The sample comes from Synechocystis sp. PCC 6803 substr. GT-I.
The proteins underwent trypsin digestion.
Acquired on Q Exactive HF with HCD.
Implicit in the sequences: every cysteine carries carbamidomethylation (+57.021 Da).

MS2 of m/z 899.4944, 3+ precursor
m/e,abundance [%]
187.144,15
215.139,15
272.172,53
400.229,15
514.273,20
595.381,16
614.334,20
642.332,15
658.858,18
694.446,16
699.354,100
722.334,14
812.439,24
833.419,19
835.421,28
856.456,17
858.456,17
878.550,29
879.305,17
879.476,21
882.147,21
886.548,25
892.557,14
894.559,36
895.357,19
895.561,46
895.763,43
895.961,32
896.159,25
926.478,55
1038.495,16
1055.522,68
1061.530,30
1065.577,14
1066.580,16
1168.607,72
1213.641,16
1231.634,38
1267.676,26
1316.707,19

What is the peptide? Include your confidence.
LSQYTELPLSLALVLENLGQNQPR
Probability: 99%

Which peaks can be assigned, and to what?
- 272.172: y2
- 400.229: y3
- 514.273: y4
- 595.381: int PLSLAL
- 642.332: y5
- 699.354: y6
- 722.334: b6
- 812.439: y7
- 835.421: b7
- 926.478: y8
- 1038.495: y9-NH3
- 1055.522: y9
- 1168.607: y10
- 1267.676: y11
- 1316.707: b12

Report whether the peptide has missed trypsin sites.
No missed sites.